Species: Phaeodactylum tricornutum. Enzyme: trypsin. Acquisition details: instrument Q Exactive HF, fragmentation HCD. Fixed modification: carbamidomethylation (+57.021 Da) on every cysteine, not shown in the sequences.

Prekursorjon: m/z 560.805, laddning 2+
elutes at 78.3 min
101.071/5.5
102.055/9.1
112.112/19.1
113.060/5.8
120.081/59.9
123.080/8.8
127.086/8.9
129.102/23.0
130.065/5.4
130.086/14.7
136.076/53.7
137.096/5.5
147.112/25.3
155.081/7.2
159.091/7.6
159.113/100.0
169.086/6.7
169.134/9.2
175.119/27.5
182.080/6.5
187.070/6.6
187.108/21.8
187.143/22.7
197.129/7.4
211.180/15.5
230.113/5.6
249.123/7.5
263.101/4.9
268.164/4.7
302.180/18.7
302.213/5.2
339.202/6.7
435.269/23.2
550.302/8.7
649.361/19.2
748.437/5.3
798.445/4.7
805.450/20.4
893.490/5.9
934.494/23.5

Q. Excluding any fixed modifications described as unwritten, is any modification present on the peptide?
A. No modifications to list.

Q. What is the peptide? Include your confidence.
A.
1. SVEGVVDFLR	very strong

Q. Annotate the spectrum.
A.
102.055 Imm-E
120.081 Imm-F
159.113 a2
175.119 y1
187.070 int EG
187.108 b2
263.101 int DF
435.269 y3
550.302 y4
649.361 y5
748.437 y6
805.450 y7
934.494 y8